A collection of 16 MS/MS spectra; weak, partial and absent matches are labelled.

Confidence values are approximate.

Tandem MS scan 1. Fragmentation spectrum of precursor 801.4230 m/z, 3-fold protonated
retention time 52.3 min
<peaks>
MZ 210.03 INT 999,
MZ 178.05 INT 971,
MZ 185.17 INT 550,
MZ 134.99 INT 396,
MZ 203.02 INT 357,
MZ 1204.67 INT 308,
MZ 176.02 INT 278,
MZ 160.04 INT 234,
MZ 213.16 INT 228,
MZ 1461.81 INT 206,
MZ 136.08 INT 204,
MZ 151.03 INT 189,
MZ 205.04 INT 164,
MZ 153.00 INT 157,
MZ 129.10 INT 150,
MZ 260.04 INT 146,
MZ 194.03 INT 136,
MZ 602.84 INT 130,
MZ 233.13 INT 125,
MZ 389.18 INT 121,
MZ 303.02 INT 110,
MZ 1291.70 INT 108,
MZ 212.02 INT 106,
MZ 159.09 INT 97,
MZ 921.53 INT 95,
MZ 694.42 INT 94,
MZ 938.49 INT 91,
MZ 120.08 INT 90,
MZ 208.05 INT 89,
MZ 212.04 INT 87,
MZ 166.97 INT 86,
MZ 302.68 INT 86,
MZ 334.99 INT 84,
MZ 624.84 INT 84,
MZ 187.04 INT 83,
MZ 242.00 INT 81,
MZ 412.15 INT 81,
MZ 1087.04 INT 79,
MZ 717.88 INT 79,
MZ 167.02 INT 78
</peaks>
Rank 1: IVEGQDAEVGLSPWQVMLFRK
Certainty: fairly high
Calculated monoisotopic mass: 2401.2464 Da
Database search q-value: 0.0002
Taxon: Bos taurus
Identified fragments: 120.08 is immonium F; 129.10 is y1-H2O; 159.09 is immonium W; 185.17 is a2; 213.16 is b2; 602.84 is y9²⁺; 694.42 is y5; 921.53 is y7; 938.49 is y16²⁺; 1087.04 is y19-NH3²⁺; 1204.67 is y9; 1291.70 is y10; 1461.81 is y12

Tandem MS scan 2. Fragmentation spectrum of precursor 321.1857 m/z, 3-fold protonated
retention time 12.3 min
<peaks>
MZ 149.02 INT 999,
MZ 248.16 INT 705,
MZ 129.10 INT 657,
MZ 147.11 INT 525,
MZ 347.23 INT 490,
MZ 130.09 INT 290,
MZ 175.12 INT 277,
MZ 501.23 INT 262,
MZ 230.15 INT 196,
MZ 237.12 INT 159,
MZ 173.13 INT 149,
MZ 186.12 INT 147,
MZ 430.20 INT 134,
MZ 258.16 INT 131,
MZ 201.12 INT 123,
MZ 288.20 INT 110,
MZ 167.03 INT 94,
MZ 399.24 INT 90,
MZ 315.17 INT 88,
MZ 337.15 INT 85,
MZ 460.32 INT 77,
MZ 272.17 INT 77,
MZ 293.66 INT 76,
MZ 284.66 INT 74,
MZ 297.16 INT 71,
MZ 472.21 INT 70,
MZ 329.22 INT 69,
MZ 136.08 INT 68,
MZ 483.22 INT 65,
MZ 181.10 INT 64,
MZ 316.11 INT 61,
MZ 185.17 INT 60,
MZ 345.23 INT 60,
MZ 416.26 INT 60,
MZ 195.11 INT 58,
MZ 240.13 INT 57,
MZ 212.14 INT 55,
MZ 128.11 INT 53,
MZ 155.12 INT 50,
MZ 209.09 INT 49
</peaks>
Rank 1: GKEDALVTK with an M+1 precursor
Certainty: fairly high
Calculated monoisotopic mass: 959.5288 Da
Identified fragments: 129.10 is y1-H2O; 130.09 is y1-NH3; 147.11 is y1; 173.13 is internal VT-CO; 186.12 is b2; 201.12 is internal VT; 230.15 is y2-H2O; 248.16 is y2; 297.16 is b3-H2O; 315.17 is b3; 316.11 is internal EDA; 329.22 is y3-H2O; 347.23 is y3; 430.20 is b4; 460.32 is y4; 483.22 is b5-H2O; 501.23 is b5

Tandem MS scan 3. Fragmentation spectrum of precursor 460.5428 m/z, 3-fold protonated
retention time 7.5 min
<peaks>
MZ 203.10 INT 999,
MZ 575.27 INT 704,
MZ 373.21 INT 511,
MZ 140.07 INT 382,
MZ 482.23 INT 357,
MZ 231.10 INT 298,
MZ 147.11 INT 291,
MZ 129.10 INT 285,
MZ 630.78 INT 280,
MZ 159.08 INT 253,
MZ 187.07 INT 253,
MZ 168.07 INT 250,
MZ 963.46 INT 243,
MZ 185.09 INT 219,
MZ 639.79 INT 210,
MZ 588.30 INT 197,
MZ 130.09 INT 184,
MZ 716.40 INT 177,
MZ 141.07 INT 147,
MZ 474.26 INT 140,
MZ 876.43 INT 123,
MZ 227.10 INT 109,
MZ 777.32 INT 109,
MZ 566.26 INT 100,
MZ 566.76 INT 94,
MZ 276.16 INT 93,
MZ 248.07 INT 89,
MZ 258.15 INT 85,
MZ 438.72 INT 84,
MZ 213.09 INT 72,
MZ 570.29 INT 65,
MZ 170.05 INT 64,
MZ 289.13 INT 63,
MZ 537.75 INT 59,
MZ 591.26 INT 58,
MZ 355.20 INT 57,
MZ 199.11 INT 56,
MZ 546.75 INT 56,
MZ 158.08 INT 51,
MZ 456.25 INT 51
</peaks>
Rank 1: TEGESC(+57.02)KNTPEK
Certainty: high
Calculated monoisotopic mass: 1378.6035 Da
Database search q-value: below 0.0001
Taxon: Bos taurus
Identified fragments: 129.10 is y1-H2O; 130.09 is y1-NH3; 147.11 is y1; 159.08 is internal EG-CO; 187.07 is internal EG; 199.11 is internal TP; 203.10 is a2; 213.09 is b2-H2O; 227.10 is internal PE; 231.10 is b2; 248.07 is internal SC(+57.02); 258.15 is y2-H2O; 276.16 is y2; 289.13 is internal C(+57.02)K; 355.20 is y3-H2O; 373.21 is y3; 438.72 is y7²⁺; 456.25 is y4-H2O; 474.26 is y4; 482.23 is y8²⁺; 537.75 is y9-H2O²⁺; 546.75 is y9²⁺; 566.26 is y10-H2O²⁺; 566.76 is y10-NH3²⁺; 570.29 is y5-H2O; 575.27 is y10²⁺; 588.30 is y5; 630.78 is y11-H2O²⁺; 639.79 is y11²⁺; 716.40 is y6; 876.43 is y7; 963.46 is y8

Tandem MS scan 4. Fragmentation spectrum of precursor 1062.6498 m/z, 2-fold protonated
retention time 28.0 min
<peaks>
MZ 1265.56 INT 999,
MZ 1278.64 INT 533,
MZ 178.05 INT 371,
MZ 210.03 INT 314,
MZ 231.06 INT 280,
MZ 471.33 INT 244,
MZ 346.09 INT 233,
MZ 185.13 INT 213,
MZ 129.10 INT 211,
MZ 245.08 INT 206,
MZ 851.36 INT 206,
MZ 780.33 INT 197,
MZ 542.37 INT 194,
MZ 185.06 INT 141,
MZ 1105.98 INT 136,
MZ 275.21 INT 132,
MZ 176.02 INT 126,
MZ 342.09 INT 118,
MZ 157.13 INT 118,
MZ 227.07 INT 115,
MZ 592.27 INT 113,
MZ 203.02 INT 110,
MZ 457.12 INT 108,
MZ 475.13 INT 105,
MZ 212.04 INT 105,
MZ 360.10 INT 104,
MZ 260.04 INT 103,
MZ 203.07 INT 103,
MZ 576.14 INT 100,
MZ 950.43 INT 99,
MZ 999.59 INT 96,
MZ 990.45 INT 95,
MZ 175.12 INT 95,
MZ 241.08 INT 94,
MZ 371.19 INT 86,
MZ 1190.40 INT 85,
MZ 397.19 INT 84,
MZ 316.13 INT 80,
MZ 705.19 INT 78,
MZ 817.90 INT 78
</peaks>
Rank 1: no peptide assigned

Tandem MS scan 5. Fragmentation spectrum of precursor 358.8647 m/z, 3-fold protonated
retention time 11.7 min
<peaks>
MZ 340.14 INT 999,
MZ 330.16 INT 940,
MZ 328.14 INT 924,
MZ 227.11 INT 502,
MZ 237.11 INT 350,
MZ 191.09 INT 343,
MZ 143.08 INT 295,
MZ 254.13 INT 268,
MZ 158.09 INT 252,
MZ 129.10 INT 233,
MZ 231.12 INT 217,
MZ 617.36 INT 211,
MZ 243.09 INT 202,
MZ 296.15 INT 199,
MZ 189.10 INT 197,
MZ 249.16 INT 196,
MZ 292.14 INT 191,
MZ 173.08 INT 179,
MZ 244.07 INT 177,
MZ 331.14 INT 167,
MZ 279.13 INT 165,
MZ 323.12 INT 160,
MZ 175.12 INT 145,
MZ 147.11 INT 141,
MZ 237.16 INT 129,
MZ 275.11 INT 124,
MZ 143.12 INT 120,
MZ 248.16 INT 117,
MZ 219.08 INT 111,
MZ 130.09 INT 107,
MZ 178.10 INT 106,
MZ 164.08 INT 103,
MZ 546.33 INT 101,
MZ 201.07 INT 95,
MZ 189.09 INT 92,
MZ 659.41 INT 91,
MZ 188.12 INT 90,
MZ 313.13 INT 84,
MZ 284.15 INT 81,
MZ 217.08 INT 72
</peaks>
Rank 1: AQSEAEKLAK
Certainty: low
Identified fragments: 129.10 is y1-H2O; 130.09 is y1-NH3; 147.11 is y1; 659.41 is y6

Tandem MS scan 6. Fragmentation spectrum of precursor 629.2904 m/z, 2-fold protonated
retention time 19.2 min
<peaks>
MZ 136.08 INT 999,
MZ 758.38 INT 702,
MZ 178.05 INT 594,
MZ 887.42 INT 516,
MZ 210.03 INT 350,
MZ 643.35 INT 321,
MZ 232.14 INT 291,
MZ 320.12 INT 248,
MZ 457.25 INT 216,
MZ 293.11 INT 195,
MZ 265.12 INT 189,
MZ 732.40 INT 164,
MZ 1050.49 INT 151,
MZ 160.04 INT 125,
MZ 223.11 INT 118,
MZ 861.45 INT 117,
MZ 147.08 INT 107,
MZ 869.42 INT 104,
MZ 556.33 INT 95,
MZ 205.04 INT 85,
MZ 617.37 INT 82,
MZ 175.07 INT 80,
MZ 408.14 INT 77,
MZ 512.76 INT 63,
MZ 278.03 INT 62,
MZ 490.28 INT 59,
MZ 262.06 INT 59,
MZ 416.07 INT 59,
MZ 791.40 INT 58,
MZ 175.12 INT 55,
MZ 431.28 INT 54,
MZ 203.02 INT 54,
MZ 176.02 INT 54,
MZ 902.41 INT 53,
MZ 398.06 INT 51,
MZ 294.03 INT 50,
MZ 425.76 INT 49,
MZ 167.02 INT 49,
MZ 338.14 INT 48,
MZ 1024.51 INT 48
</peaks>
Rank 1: none found

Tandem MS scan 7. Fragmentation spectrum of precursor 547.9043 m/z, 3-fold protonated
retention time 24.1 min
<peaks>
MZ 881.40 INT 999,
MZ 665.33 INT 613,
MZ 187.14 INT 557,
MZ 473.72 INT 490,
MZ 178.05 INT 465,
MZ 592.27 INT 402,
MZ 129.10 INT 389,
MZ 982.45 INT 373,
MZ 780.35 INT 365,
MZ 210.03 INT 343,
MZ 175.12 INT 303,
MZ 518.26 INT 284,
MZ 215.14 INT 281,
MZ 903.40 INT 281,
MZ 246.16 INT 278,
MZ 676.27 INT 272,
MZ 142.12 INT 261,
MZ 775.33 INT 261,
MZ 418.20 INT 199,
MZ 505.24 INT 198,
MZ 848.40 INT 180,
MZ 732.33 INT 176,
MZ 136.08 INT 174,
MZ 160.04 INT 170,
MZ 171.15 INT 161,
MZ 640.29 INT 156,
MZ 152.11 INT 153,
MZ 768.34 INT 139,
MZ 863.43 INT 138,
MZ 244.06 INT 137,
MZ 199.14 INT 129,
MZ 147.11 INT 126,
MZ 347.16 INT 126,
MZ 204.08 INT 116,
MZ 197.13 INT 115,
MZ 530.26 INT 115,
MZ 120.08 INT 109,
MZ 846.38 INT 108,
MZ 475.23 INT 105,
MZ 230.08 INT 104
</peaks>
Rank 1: ELGSEC(+57.02)GIEFDEEK
Certainty: low
Identified fragments: 120.08 is immonium F; 129.10 is y1-H2O; 147.11 is y1; 215.14 is a2; 676.27 is b6; 846.38 is b8

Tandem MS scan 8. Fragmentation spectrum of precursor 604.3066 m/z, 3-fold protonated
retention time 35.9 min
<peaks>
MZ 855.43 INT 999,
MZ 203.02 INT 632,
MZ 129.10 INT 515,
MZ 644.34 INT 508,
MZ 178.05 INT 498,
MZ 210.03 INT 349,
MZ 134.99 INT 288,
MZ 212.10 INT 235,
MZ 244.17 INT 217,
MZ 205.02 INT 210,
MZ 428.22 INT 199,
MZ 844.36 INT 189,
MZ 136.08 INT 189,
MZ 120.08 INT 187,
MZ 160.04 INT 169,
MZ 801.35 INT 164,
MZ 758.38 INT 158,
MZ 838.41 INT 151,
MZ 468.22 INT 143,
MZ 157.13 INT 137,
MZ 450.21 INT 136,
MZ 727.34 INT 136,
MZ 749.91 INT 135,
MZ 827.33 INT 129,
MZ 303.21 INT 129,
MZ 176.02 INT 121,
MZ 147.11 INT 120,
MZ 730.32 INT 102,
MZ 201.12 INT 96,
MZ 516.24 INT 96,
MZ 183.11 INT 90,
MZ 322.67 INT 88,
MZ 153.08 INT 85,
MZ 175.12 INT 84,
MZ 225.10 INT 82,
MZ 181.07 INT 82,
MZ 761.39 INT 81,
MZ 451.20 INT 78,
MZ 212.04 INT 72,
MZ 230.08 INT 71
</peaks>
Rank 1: no confident match

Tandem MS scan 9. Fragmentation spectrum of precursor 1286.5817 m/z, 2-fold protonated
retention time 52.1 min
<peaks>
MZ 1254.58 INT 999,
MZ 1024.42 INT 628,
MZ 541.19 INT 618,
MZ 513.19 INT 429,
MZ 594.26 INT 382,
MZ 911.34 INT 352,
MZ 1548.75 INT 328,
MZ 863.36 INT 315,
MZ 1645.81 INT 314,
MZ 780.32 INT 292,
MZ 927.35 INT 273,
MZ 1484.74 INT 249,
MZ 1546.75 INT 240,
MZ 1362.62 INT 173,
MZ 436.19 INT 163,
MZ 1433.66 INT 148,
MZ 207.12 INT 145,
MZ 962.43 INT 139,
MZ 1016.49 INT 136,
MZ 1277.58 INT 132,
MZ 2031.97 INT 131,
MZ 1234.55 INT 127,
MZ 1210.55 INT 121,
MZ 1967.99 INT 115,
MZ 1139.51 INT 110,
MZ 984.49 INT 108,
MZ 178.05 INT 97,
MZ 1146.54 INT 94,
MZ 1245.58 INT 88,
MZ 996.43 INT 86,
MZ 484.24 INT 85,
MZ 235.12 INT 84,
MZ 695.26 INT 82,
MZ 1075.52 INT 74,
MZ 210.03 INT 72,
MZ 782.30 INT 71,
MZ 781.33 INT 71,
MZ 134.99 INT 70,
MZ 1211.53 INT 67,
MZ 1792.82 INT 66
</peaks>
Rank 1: unassigned

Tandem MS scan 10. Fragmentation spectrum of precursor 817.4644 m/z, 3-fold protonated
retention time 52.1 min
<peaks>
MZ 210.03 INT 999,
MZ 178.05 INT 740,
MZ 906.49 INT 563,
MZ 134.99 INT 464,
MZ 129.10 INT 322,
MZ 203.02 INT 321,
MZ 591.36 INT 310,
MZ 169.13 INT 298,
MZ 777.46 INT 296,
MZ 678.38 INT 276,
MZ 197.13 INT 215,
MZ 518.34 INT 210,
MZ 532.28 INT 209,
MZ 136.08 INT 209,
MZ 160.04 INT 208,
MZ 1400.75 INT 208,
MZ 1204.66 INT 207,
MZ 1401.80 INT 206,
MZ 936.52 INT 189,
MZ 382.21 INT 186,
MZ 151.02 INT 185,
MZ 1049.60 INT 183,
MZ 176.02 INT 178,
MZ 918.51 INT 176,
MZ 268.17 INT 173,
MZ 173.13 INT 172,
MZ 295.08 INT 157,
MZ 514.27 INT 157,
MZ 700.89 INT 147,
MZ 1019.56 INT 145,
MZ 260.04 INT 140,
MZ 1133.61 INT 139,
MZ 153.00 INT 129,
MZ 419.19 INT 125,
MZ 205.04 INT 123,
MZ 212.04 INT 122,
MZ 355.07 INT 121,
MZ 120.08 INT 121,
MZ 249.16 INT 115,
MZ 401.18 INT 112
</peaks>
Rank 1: unknown

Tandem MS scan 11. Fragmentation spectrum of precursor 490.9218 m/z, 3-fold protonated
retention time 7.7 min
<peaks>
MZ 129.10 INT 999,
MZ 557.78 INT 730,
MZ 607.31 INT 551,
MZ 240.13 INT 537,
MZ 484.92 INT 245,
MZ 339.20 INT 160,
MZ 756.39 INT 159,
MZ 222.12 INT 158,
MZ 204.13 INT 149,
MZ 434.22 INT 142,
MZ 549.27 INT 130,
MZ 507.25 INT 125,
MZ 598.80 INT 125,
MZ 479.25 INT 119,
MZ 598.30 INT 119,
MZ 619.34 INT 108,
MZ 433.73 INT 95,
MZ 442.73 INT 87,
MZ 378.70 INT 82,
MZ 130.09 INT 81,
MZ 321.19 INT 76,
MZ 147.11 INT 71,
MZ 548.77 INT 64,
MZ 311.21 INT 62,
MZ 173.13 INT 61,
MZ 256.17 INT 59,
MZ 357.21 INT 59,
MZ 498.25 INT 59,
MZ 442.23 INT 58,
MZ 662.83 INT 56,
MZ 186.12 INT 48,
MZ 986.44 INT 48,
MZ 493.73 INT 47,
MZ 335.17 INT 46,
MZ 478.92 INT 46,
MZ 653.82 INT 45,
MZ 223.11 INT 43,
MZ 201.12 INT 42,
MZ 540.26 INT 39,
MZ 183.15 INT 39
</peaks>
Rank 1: EKVTEQHRQMGK
Certainty: high
Calculated monoisotopic mass: 1469.7409 Da
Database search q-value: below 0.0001
Taxon: Homo sapiens
Identified fragments: 129.10 is y1-H2O; 130.09 is y1-NH3; 147.11 is y1; 173.13 is internal VT-CO; 186.12 is y2-H2O; 201.12 is internal VT; 204.13 is y2; 240.13 is b2-H2O; 335.17 is y3; 339.20 is b3-H2O; 357.21 is b3; 378.70 is y6²⁺; 434.22 is y7-NH3²⁺; 442.73 is y7²⁺; 484.92 is precursor-H2O³⁺; 498.25 is y8-H2O²⁺; 507.25 is y8²⁺; 548.77 is y9-H2O²⁺; 549.27 is y9-NH3²⁺; 557.78 is y9²⁺; 598.30 is y10-H2O²⁺; 598.80 is y10-H2O²⁺ M+1; 607.31 is y10²⁺; 619.34 is y5; 653.82 is b11-H2O²⁺; 662.83 is b11²⁺; 756.39 is y6

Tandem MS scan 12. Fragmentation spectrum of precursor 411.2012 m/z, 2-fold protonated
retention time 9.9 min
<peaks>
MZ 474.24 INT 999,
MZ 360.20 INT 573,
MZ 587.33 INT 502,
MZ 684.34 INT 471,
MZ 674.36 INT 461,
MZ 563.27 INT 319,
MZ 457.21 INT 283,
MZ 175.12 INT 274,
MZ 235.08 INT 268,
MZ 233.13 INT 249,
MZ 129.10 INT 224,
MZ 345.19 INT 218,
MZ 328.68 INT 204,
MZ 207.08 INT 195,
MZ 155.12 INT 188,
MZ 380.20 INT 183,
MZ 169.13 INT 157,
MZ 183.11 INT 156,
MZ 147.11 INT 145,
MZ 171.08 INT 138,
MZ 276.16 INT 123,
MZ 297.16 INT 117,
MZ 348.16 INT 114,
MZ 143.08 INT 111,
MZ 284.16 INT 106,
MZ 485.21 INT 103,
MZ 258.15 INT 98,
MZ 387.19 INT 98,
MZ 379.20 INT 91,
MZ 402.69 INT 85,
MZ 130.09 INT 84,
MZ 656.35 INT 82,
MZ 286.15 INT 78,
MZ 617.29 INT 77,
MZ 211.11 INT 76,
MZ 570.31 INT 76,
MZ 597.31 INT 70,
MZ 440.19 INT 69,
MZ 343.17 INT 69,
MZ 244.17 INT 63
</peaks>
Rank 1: M(+15.99)SLNGQR
Certainty: high
Calculated monoisotopic mass: 820.3861 Da
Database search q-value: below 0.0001
Taxon: Homo sapiens
Identified fragments: 171.08 is b2-CH4SO; 175.12 is y1; 207.08 is a2; 235.08 is b2; 284.16 is b3-CH4SO; 286.15 is y2-NH3; 328.68 is y6-H2O²⁺; 343.17 is y3-NH3; 348.16 is b3; 360.20 is y3; 379.20 is precursor-CH4SO²⁺; 402.69 is precursor-NH3²⁺; 457.21 is y4-NH3; 474.24 is y4; 570.31 is y5-NH3; 587.33 is y5; 656.35 is y6-H2O; 674.36 is y6

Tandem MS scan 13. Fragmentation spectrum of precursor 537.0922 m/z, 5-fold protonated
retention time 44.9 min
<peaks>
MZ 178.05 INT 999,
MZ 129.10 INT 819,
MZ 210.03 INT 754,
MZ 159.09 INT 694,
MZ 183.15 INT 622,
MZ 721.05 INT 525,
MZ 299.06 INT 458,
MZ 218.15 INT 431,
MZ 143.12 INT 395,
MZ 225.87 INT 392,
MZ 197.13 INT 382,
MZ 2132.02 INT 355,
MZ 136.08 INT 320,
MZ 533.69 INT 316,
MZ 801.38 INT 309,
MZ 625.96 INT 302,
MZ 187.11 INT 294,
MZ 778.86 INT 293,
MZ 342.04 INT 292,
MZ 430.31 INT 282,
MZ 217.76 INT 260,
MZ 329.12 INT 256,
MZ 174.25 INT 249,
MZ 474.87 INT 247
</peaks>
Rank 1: no peptide assigned

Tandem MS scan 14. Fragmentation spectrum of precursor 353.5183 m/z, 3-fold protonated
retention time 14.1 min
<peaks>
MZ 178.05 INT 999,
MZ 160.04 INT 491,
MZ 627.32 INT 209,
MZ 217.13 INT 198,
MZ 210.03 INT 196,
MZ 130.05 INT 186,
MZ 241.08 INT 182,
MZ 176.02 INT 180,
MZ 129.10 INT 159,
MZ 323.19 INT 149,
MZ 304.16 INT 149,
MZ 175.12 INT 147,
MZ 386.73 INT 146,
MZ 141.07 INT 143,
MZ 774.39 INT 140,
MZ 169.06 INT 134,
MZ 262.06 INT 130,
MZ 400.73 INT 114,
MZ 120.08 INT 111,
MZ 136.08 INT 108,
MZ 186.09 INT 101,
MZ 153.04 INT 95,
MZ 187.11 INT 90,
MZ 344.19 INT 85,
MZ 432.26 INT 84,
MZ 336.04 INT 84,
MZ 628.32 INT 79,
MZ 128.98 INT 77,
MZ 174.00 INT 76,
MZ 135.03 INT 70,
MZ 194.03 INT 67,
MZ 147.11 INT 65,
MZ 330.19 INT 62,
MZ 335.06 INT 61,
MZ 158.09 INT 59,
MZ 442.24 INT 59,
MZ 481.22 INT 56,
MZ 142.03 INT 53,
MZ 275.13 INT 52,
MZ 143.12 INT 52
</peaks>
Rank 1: unidentified

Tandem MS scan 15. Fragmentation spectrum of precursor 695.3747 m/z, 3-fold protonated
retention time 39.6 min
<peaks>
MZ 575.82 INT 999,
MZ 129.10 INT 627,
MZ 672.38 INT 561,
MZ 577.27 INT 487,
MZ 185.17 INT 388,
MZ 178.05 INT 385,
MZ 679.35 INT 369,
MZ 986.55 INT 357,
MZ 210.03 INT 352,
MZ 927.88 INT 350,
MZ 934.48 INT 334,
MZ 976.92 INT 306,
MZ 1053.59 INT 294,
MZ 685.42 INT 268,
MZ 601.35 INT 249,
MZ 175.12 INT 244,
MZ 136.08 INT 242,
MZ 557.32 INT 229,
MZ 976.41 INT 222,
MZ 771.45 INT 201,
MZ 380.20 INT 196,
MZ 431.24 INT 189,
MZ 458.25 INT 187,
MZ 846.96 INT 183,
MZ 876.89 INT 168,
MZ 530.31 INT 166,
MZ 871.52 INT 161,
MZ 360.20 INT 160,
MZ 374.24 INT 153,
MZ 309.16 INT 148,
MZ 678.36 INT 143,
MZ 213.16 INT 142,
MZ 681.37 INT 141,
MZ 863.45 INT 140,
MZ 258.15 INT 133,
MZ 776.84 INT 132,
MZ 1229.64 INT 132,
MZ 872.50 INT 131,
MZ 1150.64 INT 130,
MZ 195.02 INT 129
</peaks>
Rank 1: no peptide assigned

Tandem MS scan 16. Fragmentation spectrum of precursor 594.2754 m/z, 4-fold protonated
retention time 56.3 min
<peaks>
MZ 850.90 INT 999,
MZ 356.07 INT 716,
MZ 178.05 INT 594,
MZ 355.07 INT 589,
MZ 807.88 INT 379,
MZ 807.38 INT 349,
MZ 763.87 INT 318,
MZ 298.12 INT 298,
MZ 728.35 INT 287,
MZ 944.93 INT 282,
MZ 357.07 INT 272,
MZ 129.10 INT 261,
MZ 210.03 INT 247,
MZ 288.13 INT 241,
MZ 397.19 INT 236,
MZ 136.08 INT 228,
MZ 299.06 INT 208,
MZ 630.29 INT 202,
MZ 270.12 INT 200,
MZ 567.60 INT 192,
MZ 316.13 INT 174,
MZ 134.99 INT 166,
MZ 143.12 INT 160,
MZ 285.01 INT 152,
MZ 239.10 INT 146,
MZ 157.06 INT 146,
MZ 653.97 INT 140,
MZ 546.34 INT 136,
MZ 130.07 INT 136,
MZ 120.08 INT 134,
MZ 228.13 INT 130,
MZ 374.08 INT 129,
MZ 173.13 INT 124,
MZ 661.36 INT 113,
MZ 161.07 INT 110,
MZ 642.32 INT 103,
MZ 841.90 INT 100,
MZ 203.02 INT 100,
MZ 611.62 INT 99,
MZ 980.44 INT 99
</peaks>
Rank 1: no confident match

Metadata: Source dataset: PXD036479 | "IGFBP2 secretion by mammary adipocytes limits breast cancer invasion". Species sampled: Homo sapiens. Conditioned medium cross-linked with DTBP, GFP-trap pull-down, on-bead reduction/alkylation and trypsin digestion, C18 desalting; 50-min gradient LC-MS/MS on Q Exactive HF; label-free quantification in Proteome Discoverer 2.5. Sample details: material: conditioned medium; extract: GFP-trap immunoprecipitation after DTBP cross-linking. enzyme=trypsin. Fragment spectra were generated by HCD and measured on Q Exactive HF.